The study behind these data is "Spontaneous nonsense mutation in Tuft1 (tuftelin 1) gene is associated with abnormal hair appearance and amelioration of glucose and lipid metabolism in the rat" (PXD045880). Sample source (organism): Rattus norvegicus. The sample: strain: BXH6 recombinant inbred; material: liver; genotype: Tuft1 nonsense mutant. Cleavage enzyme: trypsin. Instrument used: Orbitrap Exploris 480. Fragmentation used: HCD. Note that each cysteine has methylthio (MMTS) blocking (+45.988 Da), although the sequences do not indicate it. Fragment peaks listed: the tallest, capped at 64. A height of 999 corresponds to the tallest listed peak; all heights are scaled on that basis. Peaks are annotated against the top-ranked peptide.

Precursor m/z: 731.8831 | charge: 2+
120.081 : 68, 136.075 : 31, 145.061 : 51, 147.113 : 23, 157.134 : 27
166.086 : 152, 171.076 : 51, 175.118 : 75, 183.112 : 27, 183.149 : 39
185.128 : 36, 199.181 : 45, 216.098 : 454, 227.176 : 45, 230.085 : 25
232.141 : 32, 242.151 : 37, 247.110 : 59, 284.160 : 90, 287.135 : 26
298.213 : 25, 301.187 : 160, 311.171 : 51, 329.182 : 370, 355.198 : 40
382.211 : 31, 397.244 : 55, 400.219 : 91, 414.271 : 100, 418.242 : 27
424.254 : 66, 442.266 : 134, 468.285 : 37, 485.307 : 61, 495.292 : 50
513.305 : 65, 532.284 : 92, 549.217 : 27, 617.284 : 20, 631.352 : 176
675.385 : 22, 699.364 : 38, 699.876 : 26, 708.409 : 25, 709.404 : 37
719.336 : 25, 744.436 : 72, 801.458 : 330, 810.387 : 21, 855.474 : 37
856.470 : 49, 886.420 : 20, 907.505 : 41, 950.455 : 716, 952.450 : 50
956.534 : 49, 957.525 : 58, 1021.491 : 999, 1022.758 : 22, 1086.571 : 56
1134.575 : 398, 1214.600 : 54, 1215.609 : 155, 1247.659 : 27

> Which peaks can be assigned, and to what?
175.118 y1, 418.242 y4, 532.284 y5, 631.352 y6, 744.436 y7, 801.458 y8, 950.455 y9, 1021.491 y10, 1134.575 y11, 1247.659 y12, 145.061 b2, 216.098 b3, 329.182 b4, 442.266 b5, 513.305 b6, 311.171 b4-H2O, 424.254 b5-H2O, 495.292 b6-H2O, 301.187 a4, 414.271 a5, 485.307 a6, 157.134 AL-CO internal, 185.128 AL internal, 199.181 LL-CO internal, 227.176 LL internal, 242.151 GAL internal, 298.213 ALL internal

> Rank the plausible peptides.
SGALLACGIVNSGVR
Probability correct: 99%

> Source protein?
26S proteasome non-ATPase regulatory subunit 2 (Psmd2, Q4FZT9), residues 442 to 456.

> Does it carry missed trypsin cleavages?
No missed cleavages.